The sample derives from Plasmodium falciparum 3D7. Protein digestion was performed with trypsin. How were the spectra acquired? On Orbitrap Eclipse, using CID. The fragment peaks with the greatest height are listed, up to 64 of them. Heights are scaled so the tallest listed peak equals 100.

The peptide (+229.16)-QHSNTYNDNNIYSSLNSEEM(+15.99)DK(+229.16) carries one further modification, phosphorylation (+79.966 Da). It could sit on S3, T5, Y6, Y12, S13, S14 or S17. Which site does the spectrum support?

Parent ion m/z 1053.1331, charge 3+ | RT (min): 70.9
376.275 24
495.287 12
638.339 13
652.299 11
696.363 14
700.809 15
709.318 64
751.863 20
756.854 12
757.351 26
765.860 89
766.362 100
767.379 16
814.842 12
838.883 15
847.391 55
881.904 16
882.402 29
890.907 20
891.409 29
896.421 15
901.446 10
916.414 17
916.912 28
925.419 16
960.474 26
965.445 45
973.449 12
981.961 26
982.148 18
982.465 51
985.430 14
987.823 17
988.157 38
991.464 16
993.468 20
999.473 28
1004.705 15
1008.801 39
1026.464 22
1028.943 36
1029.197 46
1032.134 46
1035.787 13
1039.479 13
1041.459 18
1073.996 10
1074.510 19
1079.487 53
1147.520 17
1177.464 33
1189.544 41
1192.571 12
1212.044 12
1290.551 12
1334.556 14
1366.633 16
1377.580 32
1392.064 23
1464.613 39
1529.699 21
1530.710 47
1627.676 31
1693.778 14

Localized to S17: (+229.16)-QHSNTYNDNNIYSSLNS(+79.97)EEM(+15.99)DK(+229.16). A modification at S17 accounts for y7 at 1177.464 and y8 at 1290.551, whereas one at S14 does not. Checked against b13^2 at 890.907, y7 at 1177.464 and y9 at 1377.580: S17 fits, no fit for S13. Agreement with b12^2 at 847.391, y7 at 1177.464 and y10 at 1464.613 is found for S17 but not for Y12.

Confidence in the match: 85%
Runners-up: (+229.16)-HQSNTYNDNNIYSSLNS(+79.97)EEM(+15.99)DK(+229.16) - 15%
Assignments (best match):
  376.28 y1
  495.29 b2
  638.34 y3
  652.30 b9^2
  696.36 b4
  700.81 b10-NH3^2
  709.32 b10^2
  756.85 b11-H2O^2
  757.35 b11-NH3^2
  765.86 b11^2
  766.36 b11^2 isotope
  767.38 y4
  838.88 b12-NH3^2
  847.39 b12^2
  881.90 b13-H2O^2
  882.40 b13-NH3^2
  890.91 b13^2
  891.41 b13^2 isotope
  896.42 y5
  925.42 b14-H2O^2
  960.47 b6
  965.45 y6-H3PO4
  981.96 b15-H2O^2
  982.47 b15-H2O^2 isotope
  1039.48 b16-NH3^2
  1074.51 b7
  1079.49 y7-H3PO4
  1177.46 y7
  1189.54 b8
  1192.57 y8-H3PO4
  1290.55 y8
  1366.63 y10-H3PO4
  1377.58 y9
  1392.06 y21-NH3^2
  1464.61 y10
  1529.70 y11-H3PO4
  1530.71 b11
  1627.68 y11
  1693.78 b12